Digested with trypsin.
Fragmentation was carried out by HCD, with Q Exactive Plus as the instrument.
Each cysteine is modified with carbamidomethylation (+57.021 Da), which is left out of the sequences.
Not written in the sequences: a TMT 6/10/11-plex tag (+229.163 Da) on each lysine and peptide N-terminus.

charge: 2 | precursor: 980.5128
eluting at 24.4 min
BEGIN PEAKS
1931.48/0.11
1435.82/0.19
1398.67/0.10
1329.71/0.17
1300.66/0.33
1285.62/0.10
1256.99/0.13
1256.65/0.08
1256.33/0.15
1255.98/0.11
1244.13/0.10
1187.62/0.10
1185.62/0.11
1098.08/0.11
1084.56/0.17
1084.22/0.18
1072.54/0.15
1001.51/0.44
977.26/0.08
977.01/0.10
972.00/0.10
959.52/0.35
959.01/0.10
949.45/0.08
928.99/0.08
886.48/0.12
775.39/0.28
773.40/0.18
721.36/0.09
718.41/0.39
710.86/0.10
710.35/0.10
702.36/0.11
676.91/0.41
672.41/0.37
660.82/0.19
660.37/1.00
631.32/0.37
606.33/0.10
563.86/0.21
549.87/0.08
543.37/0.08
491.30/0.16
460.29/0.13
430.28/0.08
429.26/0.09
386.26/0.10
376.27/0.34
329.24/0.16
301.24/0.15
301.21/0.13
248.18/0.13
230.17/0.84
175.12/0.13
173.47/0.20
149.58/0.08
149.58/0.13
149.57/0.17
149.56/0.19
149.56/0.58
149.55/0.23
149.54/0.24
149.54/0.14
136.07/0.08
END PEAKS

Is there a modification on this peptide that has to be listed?
Yes, namely deamidation on N12.

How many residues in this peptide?
The peptide is 18 residues long.

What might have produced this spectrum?
AGASDAALDALN[+0.9840]AELATR (0.99)

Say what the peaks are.
175.12 y1
230.17 cleaved tag
301.21 b1
429.26 b3
460.29 y4
631.32 b5
660.37 y6
702.36 b6
773.40 b7
775.39 y7
886.48 b8
959.52 y9
972.00 precursor-NH3 2+
1001.51 b9
1072.54 b10
1185.62 b11
1187.62 y11
1300.66 b12
1329.71 y13

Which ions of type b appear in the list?
b1, b3, b5, b6, b7, b8, b9, b10, b11 and b12.

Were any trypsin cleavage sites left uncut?
No missed sites.

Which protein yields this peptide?
Putative tRNA-binding protein (CTHT_0035530, G0S6Y9, Chaetomium thermophilum), residues 29 to 46.